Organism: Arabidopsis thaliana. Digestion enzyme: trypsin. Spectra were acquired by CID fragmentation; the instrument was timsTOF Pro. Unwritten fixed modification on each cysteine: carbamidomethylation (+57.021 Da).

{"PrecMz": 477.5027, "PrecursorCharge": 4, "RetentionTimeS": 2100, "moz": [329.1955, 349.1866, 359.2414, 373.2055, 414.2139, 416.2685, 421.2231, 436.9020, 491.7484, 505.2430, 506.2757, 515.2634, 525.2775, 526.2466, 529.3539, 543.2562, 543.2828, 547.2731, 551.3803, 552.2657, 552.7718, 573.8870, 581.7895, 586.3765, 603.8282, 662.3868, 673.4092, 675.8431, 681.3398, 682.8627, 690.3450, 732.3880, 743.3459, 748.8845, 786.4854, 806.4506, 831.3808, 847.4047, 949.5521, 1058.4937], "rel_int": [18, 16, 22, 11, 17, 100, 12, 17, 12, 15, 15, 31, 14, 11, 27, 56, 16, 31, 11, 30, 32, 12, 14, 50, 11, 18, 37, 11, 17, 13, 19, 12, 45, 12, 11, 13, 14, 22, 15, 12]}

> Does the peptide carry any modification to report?
No, there is none to report.

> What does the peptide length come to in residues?
Residue count: 18.

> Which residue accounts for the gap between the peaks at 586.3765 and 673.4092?
The residue matching the gap of 87.0327 is serine (S), residue mass 87.0320.

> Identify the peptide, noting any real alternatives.
RAEGEAESKYLSGLGIAR - firm

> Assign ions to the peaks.
359.2414  y3 +IAR
416.2685  y4 +G
529.3539  y5 +L
586.3765  y6 +G
673.4092  y7 +S
786.4854  y8 +L
949.5521  y9 +Y
414.2139  b4
543.2562  b5 +E
743.3459  b7 +AE
552.2657  b10-H2O^2+
681.3398  b13-NH3^2+
329.1955  a3
515.2634  a5
552.7718  b10-H2O^2+ 13C

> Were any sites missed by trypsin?
The number of missed sites is 2: after R1 and K9.

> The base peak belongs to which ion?
Identity of m/z 416.2685: y4 - the last 4 residues (GIAR), charge 1+.

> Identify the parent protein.
Hypersensitive-induced response protein 1 (HIR1, Q9FM19), residues 188 to 205 (shared; other genes: 1).

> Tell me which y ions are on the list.
y3, y4, y5, y6, y7, y8 and y9.